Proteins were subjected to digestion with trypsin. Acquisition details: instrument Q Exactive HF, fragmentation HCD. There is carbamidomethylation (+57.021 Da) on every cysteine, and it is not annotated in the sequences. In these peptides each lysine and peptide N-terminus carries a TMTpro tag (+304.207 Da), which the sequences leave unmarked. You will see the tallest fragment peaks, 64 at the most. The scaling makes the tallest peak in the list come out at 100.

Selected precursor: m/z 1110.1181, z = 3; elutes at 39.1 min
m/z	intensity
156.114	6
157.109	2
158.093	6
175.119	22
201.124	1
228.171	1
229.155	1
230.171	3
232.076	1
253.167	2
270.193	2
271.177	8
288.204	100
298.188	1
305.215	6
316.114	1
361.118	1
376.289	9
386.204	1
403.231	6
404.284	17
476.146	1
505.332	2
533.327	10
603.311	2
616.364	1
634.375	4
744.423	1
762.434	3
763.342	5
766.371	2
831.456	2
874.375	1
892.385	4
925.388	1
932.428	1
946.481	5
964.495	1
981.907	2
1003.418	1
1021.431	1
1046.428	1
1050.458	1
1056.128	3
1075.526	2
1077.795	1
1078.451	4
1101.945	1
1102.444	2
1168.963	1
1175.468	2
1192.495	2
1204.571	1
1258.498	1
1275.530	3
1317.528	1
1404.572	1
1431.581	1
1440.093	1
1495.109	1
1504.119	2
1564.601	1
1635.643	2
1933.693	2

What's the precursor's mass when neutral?
Using (m/z − 1.00728) × 3, the mass is 3327.332 Da.

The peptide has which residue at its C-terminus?
That is arginine (R).

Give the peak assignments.
175.12 [y1] | 288.20 [y2] | 403.23 [y3] | 603.31 [y5] | 763.34 [y6] | 892.39 [y7] | 1021.43 [y8] | 1078.45 [y9] | 1192.50 [y10] | 404.28 [b1] | 533.33 [b2] | 634.38 [b3] | 762.43 [b4] | 157.11 [y1-H2O] | 158.09 [y1-NH3] | 270.19 [y2-H2O] | 271.18 [y2-NH3] | 386.20 [y3-NH3] | 874.38 [y7-H2O] | 1003.42 [y8-H2O] | 1175.47 [y10-NH3] | 1275.53 [y11-CH4SO] | 1404.57 [y12-CH4SO] | 1564.60 [y13-CH4SO] | 1635.64 [y14-CH4SO] | 616.36 [b3-H2O] | 744.42 [b4-H2O] | 831.46 [b5-H3PO4] | 946.48 [b6-H3PO4] | 1075.53 [b7-H3PO4] | 1204.57 [b8-H3PO4] | 766.37 [b11-H3PO4^2+] | 376.29 [a1] | 505.33 [a2] | 232.08 [int AC] | 316.11 [int GEE] | 361.12 [int ACE] | 476.15 [int GEEC] | 305.22 [intact tag]

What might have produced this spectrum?
1) VETQS(+79.97)DEENGRACEM(+15.99)NGEECAEDLR (confidence 0.99)

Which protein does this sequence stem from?
DNA-binding protein Ikaros (Ikzf1, Q03267), residues 59 to 83.